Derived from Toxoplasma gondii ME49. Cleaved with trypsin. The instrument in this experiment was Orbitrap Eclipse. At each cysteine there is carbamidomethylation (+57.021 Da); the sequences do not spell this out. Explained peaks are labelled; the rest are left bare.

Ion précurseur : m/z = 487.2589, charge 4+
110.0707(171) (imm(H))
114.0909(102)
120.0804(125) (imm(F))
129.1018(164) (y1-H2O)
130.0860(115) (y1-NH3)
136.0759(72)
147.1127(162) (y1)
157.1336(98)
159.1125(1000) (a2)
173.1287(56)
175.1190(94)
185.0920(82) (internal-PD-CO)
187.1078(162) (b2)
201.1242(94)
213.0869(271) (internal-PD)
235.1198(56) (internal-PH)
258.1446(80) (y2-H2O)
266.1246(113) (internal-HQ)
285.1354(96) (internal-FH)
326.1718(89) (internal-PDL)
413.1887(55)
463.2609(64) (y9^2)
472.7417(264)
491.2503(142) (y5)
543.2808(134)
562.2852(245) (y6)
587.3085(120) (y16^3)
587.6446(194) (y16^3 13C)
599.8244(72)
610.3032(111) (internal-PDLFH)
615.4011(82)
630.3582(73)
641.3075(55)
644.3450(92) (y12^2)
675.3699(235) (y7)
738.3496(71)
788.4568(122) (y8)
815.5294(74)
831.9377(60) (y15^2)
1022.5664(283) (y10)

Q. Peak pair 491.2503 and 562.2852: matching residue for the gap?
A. For a gap of 71.0349, the match is alanine (A), with residue mass 71.0371.

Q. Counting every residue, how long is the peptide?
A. Residue count: 18.

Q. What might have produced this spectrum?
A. SVPDLFHQPHLLAGASEK
Confidence: 99%